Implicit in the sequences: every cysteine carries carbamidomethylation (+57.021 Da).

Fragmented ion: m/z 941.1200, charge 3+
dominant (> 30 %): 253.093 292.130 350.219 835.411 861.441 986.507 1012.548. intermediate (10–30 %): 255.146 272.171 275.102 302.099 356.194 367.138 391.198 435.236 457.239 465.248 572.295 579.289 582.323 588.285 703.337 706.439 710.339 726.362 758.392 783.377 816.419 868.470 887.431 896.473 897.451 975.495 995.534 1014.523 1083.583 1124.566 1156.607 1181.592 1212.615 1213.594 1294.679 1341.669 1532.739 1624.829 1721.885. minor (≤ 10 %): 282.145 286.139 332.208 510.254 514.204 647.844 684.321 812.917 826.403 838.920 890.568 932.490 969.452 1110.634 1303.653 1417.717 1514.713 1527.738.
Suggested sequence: YQVLDGEMYPPSVEEAPVLMHYPR isolated at M+1
Reliability: fairly confident
Lower-ranked matches: none
Modifications: none | Elemental formula: C128H190N30O38S2 | Calculated mass: 2819.3299 Da | Share of listed intensity explained: 43% | Bond coverage: 13 of 23 | Protein's organism: Homo sapiens | Order taken from the database: Y1-Q2, L4-Y9, P11-V13, P17-V18, P23-R24
Fragment assignments:
mz,ion
255.146,y2-NH3
272.171,y2
275.102,b2-NH3
282.145,PPS internal
286.139,LDG internal
292.130,b2
302.099,DGE internal
391.198,b3
435.236,y3
510.254,PPSVE internal
572.295,y4
703.337,y5
812.917,y14^2
816.419,y6
861.441,y15^2
1012.548,y8
1083.583,y9
1212.615,y10
1341.669,y11
1624.829,y14
1721.885,y15

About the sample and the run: The origin of the sample is Homo sapiens. Enzyme: trypsin. Fragmentation technique: HCD.